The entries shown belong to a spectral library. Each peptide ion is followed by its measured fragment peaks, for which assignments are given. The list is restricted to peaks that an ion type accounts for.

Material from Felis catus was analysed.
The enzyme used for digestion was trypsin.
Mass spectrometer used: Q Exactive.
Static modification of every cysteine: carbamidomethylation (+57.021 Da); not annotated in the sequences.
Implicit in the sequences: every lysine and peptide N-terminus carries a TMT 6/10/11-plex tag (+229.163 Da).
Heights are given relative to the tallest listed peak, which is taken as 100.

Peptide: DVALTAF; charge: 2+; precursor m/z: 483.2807
1. {120.081, 99.0} (imm. F)
2. {145.097, 14.0} (TA-CO internal)
3. {166.087, 73.1} (y1)
4. {173.092, 8.2} (TA internal)
5. {230.171, 20.9} (intact tag)
6. {237.123, 11.9} (y2)
7. {345.197, 27.3} (b1)
8. {416.271, 11.0} (a2)
9. {444.266, 44.9} (b2)
10. {487.308, 7.7} (a3)
11. {515.304, 100.0} (b3)
12. {600.395, 10.3} (a4)
13. {628.388, 38.9} (b4)
14. {701.437, 2.8} (a5)
15. {711.424, 34.2} (b5-H2O)
16. {729.434, 14.9} (b5)
Match probability: 0.99